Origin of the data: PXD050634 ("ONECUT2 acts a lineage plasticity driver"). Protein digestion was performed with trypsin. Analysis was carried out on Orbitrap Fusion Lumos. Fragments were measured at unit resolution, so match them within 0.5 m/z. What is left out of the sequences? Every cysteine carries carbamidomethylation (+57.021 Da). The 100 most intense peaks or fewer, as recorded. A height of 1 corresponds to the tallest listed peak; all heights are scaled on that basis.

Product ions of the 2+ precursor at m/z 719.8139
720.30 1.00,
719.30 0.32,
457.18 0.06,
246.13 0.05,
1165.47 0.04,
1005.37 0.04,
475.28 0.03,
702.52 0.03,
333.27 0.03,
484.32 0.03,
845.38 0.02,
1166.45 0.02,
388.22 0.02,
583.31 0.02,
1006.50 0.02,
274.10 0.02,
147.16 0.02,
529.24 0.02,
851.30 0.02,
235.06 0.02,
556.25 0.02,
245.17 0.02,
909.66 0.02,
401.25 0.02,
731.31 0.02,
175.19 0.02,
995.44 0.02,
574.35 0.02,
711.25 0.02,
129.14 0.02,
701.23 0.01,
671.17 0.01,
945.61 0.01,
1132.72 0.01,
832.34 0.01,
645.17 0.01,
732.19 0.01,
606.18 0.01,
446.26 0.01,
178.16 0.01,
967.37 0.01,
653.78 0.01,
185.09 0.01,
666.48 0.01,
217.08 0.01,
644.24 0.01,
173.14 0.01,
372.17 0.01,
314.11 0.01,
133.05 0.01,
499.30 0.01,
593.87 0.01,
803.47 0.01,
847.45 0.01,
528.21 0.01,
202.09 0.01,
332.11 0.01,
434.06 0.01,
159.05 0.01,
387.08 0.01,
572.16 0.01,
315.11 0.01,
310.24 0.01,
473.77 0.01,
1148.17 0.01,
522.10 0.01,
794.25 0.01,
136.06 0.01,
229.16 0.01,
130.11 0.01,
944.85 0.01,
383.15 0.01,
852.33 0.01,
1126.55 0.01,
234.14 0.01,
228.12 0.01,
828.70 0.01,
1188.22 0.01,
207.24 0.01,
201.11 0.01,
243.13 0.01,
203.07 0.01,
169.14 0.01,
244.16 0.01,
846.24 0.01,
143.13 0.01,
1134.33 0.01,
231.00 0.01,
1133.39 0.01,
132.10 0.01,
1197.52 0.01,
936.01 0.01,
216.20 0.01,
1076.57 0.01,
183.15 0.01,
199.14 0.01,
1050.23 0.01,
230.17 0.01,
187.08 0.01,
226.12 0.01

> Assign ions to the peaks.
- immonium W, 159.05
- y1, 175.19
- a2, 246.13
- b2, 274.10
- y3, 401.25
- b3, 434.06
- y5, 529.24
- y10^2, 583.31
- y6, 644.24
- y7, 731.31
- y8, 845.38
- y8+i, 846.24
- y9, 1005.37
- y9+i, 1006.50
- b10-H2O, 1133.39
- b10-NH3, 1134.33
- y10, 1165.47
- y10+i, 1166.45

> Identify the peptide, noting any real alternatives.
{"SWCCNSDGALLR": "high, 99%"}